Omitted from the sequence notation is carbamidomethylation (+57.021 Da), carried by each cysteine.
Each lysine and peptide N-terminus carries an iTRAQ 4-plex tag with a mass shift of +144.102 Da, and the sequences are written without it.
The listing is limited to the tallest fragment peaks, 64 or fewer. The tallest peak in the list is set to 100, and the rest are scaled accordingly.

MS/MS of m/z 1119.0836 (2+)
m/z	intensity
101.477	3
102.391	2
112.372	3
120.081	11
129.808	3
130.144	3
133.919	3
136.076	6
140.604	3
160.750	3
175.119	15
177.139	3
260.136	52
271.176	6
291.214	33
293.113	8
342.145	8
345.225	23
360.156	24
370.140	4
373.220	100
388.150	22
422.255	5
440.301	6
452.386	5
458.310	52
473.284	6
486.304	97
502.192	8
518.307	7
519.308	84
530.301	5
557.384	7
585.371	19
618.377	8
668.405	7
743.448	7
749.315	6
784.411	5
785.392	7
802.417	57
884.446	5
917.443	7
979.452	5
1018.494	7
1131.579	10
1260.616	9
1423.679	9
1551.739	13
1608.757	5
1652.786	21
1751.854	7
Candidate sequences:
1. DLLVTGAYEITDQSGGAGGLR (prob. 99%)
PTMs: only the fixed ones; Chemical formula: C93[13C]3H157N26[15N]O34; Monoisotopic mass: 2236.1457 Da; Precursor mass error: +3.1 ppm; Explained intensity: 66%; Cleavages seen: 16 of 20; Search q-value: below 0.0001; Neutral mass: 2236.153 Da; Stretches of unproven order: Q13-G15, A17-G18, G19-L20
Fragment assignments: imm Y 136.08; y1 175.12; b1 260.14; y2-17 271.18; int YE 293.11; y3 345.23; b2 373.22; a3 458.31; y5 473.28; b3 486.30; y6 530.30; b4 585.37; b5-18 668.41; b6 743.45; y9-18 784.41; y9-17 785.39; y9 802.42; y10 917.44; y11 1018.49; y12 1131.58; y13 1260.62; y14 1423.68; y16 1551.74; y17 1652.79; y18 1751.85

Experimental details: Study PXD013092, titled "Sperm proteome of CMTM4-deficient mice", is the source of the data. Source organism: Mus musculus. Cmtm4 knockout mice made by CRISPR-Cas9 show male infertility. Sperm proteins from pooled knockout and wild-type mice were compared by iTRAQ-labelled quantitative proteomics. Sample conditions: material: sperm; itraq mix: Cmtm4 knockout and wild type. Enzymatic digestion was performed using trypsin. Instrument for these spectra: Q Exactive.